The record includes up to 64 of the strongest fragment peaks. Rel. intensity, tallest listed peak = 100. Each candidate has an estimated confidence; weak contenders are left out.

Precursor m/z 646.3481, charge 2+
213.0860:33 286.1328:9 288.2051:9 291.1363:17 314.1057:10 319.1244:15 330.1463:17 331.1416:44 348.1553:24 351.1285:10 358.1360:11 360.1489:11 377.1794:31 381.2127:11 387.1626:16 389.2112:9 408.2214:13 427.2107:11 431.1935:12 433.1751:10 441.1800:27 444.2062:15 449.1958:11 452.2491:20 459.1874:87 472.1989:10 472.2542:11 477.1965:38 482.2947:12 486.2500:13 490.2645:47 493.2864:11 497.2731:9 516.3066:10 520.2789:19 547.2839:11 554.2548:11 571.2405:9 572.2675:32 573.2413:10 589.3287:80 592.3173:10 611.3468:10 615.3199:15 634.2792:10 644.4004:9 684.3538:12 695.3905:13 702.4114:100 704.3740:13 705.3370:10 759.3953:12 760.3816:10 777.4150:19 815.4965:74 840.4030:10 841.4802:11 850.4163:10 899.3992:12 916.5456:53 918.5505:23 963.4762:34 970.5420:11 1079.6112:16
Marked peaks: y3 +SDR 377.1794, y4 +L 490.2645, y5 +V 589.3287, y6 +L 702.4114, y7 +L 815.4965, y8 +T 916.5456, y9 +Y 1079.6112, b2 +(+26)-EG 213.0860, b4 +YT 477.1965, y3-NH3 360.1489, y4-H2O 472.2542, b3-H2O 358.1360, b4-H2O 459.1874, b5-H2O 572.2675, a3 348.1553
Hits: {"(+26)-EGYTLLVLSDR": 0.90}
Mods: an acetaldehyde adduct on the N-terminus
Calculated monoisotopic mass: 1290.6820 Da
Mass error: -0.2 ppm
Neutral mass: 1290.682 Da
Stretches of unproven order: E1-G2, S9-R11

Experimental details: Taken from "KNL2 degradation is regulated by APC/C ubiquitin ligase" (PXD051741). The sample analysed here came from Arabidopsis thaliana. The digest was prepared with trypsin. Spectra were acquired on maXis.